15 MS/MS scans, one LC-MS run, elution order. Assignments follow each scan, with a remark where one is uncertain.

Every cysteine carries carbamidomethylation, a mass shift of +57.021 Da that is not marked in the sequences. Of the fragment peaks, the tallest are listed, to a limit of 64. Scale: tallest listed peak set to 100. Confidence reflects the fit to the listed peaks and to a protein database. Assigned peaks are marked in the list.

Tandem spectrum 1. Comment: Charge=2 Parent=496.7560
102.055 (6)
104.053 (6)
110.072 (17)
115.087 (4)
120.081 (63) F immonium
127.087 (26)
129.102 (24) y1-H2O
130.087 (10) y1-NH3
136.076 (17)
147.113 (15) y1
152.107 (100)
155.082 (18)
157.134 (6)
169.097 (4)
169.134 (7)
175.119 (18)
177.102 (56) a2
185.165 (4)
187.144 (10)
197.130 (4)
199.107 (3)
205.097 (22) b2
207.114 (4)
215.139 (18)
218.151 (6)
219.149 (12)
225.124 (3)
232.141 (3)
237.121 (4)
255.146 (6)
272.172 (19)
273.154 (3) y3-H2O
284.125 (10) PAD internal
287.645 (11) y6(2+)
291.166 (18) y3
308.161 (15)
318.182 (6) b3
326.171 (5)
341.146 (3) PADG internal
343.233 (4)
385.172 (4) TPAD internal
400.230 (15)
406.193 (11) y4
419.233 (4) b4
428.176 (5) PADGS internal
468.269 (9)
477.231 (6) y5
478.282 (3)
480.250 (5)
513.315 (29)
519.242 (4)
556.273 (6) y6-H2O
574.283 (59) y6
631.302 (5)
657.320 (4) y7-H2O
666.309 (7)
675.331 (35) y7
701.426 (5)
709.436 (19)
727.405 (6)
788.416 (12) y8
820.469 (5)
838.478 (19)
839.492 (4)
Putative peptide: GFITPADGSK 99%
Precursor error: -0.0 ppm

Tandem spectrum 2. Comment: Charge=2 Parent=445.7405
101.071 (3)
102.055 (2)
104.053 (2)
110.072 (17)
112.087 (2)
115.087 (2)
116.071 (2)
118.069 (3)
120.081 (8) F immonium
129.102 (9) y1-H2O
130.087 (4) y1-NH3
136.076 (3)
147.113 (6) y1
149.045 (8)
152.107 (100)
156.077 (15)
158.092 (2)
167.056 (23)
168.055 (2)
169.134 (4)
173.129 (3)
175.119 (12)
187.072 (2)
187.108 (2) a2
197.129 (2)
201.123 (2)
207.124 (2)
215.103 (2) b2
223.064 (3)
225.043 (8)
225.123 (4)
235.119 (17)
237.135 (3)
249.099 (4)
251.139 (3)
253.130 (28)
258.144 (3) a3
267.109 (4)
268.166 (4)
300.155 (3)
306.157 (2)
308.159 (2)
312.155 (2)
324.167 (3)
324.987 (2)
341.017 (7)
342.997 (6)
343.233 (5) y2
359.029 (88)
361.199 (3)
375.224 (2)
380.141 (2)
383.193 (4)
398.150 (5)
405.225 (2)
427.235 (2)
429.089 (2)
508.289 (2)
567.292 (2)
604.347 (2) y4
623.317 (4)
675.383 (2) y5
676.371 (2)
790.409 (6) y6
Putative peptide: VDANFK[Crotonyl]K as its M+1 isotope 40%

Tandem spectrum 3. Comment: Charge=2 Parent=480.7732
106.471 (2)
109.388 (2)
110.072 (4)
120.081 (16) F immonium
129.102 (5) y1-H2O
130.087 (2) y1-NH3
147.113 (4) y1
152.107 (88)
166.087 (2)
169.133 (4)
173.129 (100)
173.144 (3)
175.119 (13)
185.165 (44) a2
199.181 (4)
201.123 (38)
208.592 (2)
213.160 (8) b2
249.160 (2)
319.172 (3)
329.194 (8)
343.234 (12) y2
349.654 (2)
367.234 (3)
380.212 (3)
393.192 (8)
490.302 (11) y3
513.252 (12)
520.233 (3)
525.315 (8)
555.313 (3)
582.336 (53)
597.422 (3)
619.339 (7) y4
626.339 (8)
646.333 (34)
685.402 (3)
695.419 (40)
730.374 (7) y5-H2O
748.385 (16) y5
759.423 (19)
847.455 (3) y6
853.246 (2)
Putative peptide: LVEEFK[Crotonyl]K 75%

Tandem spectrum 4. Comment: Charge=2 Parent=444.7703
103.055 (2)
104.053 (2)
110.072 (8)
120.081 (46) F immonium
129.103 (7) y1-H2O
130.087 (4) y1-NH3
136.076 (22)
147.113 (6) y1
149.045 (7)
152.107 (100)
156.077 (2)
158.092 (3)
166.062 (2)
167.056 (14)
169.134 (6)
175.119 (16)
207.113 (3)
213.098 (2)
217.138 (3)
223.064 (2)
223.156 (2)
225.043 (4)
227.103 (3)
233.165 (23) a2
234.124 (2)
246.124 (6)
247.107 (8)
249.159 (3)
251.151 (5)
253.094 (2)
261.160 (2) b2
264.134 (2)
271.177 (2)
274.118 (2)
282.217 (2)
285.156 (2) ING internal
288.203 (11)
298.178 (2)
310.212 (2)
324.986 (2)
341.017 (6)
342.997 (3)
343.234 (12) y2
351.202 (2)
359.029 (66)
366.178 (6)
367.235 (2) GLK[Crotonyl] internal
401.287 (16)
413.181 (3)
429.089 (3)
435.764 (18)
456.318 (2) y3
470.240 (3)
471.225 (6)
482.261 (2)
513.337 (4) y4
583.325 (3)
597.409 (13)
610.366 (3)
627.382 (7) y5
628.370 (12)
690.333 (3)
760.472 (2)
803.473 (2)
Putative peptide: FINGLK[Crotonyl]K as its M+1 isotope 70%

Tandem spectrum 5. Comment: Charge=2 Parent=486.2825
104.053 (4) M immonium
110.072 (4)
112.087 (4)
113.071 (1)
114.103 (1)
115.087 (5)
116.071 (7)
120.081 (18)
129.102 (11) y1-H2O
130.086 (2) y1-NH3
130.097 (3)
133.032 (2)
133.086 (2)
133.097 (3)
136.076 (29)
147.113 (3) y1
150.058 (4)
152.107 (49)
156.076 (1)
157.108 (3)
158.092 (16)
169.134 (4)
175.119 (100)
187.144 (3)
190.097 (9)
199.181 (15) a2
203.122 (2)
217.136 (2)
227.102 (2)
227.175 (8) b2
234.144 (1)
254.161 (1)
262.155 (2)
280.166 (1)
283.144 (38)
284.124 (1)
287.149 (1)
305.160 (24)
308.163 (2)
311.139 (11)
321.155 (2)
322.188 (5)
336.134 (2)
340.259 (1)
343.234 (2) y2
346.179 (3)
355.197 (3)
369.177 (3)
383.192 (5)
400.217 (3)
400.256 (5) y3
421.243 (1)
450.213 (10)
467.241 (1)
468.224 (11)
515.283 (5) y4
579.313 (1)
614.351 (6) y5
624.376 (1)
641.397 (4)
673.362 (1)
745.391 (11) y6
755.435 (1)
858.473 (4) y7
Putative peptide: ILMVDGK[Crotonyl]K 40%

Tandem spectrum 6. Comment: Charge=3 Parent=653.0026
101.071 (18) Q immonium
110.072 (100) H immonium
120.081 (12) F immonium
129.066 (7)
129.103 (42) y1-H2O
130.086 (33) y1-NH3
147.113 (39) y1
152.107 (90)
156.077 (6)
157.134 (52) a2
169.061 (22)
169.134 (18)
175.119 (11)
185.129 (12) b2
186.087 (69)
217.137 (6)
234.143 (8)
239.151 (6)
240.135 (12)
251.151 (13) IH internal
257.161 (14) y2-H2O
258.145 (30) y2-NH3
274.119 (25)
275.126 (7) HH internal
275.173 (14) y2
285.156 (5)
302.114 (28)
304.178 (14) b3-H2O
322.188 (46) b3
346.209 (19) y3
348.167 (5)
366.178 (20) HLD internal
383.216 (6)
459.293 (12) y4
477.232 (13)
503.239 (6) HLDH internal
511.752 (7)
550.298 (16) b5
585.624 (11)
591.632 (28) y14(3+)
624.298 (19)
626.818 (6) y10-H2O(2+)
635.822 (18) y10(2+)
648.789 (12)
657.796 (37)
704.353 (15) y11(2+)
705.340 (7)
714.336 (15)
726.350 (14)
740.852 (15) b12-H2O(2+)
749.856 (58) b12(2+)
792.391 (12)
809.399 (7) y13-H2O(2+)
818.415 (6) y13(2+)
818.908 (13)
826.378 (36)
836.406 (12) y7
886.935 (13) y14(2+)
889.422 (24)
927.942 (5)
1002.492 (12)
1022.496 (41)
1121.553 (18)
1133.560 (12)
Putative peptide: AIHLDHHTK[Crotonyl]FDDIAQK 90%
Precursor error: +0.3 ppm

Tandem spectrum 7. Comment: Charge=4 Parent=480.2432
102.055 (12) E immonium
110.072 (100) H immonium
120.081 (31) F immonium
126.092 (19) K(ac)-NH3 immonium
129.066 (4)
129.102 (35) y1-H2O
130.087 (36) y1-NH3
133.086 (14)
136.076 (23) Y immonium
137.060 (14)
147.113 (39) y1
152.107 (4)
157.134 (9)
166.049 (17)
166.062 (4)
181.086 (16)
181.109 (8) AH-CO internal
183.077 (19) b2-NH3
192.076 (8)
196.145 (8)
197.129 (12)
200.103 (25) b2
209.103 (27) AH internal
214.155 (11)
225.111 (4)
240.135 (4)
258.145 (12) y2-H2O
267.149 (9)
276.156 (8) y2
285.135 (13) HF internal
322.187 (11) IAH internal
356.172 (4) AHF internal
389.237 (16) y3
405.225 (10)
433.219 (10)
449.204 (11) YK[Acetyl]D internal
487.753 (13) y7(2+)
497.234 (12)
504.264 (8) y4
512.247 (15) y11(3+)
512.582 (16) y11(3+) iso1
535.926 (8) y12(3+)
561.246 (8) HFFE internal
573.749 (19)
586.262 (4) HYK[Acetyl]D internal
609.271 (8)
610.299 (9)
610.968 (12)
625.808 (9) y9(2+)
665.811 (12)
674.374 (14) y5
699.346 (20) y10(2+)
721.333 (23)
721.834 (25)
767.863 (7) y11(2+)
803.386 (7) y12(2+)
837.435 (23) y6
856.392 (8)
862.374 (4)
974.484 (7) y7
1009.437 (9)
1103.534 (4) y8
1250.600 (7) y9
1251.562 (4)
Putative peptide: AQIAHFFEHYK[Acetyl]DLEK 90%
Precursor error: +0.8 ppm

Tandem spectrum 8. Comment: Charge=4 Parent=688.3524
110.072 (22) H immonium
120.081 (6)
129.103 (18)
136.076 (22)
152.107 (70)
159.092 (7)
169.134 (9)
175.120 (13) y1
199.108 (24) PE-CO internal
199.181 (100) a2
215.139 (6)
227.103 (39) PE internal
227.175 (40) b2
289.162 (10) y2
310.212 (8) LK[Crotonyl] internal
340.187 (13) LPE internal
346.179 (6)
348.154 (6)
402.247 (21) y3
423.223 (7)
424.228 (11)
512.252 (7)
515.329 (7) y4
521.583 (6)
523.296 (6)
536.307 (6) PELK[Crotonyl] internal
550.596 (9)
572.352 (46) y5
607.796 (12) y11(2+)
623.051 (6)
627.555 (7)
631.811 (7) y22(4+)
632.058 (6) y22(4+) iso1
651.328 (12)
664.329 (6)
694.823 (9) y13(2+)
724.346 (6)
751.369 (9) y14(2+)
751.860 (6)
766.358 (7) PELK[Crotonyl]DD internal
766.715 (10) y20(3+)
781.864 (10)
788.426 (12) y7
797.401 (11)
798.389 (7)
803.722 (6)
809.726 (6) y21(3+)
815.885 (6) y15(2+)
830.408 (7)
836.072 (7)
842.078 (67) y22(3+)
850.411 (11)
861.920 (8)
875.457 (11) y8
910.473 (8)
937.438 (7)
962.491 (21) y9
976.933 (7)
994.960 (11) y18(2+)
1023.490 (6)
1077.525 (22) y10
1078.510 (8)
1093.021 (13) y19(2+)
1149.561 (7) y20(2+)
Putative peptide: ILPELK[Crotonyl]DDKEISSHDSSTN[Deamidated]GLINR 40%

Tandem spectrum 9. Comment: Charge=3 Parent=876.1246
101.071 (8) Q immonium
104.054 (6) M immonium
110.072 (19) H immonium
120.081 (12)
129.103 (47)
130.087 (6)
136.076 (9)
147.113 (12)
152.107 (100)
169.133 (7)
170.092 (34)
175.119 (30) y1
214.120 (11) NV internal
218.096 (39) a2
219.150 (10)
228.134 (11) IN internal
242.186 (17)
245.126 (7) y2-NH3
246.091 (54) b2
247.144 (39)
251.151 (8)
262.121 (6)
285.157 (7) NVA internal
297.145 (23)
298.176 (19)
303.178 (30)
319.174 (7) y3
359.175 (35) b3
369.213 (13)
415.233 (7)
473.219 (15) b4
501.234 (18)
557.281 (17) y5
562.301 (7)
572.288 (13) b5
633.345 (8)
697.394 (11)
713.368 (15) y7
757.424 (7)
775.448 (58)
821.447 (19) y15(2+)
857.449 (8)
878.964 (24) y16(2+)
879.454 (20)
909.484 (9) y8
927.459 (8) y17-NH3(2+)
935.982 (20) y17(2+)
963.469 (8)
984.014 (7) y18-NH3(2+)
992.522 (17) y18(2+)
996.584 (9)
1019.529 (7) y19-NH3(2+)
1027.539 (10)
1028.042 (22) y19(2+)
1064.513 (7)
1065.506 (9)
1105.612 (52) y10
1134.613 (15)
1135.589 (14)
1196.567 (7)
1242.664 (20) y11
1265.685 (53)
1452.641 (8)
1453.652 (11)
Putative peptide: NMINVALNN[Deamidated]GTLQHPVK[Crotonyl]GVHTGSR 90%
Precursor error: +2.8 ppm

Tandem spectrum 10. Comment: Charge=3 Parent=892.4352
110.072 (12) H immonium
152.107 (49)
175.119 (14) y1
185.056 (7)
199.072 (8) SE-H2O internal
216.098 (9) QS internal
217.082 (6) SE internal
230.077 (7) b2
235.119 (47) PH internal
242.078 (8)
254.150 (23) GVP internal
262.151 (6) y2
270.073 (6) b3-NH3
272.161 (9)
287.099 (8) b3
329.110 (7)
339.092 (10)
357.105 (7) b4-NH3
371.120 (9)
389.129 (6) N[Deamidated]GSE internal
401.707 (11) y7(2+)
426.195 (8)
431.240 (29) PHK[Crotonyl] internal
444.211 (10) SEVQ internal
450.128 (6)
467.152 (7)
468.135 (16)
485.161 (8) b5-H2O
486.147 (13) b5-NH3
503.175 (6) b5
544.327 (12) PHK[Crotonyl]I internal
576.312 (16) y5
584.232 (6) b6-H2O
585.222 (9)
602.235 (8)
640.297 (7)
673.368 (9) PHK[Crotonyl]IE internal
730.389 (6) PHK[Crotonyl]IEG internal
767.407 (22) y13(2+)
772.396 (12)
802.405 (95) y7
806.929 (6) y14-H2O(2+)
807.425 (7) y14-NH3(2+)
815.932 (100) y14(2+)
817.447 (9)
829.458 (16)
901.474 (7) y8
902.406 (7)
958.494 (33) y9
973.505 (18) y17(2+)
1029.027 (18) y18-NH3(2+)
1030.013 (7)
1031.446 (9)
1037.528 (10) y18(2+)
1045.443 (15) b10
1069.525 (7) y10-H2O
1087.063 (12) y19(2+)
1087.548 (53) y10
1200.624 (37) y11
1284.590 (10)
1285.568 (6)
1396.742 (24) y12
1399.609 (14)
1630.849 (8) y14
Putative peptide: NN[Deamidated]GSEVQSLDPHK[Crotonyl]IEGVPESNISR 85%
Precursor error: +0.1 ppm

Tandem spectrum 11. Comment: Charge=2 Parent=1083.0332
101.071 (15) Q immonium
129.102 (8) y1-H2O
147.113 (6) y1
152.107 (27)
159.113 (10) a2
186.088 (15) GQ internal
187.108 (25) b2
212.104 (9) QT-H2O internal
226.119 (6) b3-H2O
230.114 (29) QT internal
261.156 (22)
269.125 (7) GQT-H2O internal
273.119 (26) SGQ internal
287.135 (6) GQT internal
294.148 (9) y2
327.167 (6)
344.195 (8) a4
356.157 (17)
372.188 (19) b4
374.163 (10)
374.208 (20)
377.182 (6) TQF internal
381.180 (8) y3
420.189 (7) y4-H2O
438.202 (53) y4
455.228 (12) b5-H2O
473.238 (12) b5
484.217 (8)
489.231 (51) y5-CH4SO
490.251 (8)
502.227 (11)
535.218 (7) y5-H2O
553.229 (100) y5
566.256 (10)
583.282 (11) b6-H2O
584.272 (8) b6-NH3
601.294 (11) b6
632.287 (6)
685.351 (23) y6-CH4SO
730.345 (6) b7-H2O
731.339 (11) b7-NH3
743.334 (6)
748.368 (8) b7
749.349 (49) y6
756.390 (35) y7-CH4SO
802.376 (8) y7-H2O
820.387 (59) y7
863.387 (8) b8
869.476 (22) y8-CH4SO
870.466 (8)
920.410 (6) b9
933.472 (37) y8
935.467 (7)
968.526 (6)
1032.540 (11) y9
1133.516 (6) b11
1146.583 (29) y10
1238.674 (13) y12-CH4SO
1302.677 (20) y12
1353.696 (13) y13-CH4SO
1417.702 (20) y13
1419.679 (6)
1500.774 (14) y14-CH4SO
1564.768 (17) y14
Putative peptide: VSGQTQFN[Deamidated]GVNVLAK[Crotonyl]DGSM[Oxidation]K 90%
Precursor error: +2.2 ppm

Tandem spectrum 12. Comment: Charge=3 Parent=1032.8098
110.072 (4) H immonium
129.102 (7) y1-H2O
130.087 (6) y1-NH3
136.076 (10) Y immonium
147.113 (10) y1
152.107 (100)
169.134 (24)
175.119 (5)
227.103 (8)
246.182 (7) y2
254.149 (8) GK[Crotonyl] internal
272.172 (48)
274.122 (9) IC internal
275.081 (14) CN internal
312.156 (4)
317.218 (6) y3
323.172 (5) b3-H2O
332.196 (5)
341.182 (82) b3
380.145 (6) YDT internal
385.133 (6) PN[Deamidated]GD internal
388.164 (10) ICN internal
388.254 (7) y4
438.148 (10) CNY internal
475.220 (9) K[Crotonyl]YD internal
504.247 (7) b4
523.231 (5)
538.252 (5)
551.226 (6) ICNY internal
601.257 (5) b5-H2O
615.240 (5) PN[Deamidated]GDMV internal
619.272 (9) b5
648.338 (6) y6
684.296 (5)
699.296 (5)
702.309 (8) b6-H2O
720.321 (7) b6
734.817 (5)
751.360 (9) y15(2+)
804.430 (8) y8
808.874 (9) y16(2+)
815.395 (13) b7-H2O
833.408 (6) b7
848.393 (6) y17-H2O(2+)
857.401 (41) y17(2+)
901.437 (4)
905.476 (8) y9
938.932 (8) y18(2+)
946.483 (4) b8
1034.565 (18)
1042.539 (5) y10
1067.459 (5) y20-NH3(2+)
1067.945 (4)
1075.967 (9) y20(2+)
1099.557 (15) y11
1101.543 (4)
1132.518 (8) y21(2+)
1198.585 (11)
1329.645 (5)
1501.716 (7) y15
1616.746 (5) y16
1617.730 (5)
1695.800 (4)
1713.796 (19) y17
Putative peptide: SGK[Crotonyl]YDTIICNYPN[Deamidated]GDMVGHTGVMEAAVK 90%
Precursor error: +1.2 ppm

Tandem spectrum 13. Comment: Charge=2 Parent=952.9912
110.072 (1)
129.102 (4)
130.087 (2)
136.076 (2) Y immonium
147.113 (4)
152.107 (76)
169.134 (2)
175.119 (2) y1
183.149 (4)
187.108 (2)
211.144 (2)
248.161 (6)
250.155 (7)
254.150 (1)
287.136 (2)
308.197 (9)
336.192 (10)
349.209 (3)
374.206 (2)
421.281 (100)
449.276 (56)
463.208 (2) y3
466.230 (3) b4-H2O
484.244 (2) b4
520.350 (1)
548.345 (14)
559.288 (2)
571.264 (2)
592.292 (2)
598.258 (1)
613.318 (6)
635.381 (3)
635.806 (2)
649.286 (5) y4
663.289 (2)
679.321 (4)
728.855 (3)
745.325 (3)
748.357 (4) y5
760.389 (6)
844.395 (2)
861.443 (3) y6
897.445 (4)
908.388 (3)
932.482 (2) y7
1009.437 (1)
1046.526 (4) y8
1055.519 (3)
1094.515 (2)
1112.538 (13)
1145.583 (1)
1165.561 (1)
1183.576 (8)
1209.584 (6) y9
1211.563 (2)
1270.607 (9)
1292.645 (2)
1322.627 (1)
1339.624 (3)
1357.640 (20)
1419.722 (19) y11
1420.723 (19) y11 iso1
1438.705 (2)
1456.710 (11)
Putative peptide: ETGK[Crotonyl]PIYNAIVWQCR as its M+2 isotope 40%

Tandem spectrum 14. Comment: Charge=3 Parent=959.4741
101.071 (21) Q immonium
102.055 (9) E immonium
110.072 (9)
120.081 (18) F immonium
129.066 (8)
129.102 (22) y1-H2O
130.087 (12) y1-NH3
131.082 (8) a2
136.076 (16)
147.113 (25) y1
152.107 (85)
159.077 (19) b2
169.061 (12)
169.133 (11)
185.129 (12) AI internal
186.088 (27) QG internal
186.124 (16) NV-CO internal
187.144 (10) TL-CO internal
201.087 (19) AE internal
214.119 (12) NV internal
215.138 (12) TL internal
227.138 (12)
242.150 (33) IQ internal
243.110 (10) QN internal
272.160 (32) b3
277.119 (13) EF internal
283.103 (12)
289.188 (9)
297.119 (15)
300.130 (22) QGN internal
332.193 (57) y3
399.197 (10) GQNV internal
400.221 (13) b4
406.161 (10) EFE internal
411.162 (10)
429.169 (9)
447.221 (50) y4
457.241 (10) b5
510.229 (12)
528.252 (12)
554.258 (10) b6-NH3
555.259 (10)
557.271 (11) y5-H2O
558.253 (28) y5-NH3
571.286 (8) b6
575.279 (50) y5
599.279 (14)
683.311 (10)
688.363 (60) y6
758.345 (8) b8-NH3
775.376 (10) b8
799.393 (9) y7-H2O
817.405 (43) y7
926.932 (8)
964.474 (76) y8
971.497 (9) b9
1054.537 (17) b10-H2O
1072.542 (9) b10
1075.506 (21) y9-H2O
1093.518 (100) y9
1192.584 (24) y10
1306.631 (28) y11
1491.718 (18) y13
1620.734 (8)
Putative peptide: SAIQGNGFK[Crotonyl]TLAEGQNVEFEIQDGQK 90%
Precursor error: +0.6 ppm

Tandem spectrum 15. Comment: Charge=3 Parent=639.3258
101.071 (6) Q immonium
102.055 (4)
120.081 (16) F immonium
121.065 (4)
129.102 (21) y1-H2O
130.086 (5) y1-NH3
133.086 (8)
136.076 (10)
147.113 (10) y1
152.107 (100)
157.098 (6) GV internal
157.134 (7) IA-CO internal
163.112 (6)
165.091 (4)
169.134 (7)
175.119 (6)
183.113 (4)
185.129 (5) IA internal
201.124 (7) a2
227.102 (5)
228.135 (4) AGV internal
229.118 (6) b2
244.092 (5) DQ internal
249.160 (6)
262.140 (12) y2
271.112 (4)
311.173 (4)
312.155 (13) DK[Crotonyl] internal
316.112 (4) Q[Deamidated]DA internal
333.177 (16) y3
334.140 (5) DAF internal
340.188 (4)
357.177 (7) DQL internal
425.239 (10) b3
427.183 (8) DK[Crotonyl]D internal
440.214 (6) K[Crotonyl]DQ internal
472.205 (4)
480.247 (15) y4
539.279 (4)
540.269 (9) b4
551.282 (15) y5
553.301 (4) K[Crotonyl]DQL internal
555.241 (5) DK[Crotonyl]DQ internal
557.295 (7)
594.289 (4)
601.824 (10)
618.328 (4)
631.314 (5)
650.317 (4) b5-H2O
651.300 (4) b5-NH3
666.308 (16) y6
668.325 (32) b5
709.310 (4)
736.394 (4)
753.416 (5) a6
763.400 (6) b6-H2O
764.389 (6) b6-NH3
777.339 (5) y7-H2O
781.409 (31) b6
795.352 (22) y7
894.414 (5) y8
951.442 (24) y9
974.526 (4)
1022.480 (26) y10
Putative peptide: LDK[Crotonyl]DQLIAGVQ[Deamidated]DAFADK 90%
Precursor error: -1.0 ppm

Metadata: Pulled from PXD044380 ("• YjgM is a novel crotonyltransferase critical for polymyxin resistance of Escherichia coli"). The sample material stems from Escherichia coli. The study asks whether lysine crotonylation occurs in Escherichia coli and how the crotonyltransferase YjgM affects polymyxin resistance through crotonylation of PmrA. Crotonylated peptides were enriched from whole-cell protein digests and analysed by LC-MS/MS. Only one wild-type run is deposited here. Proteolysis: trypsin. Data were collected with HCD fragmentation on Q Exactive.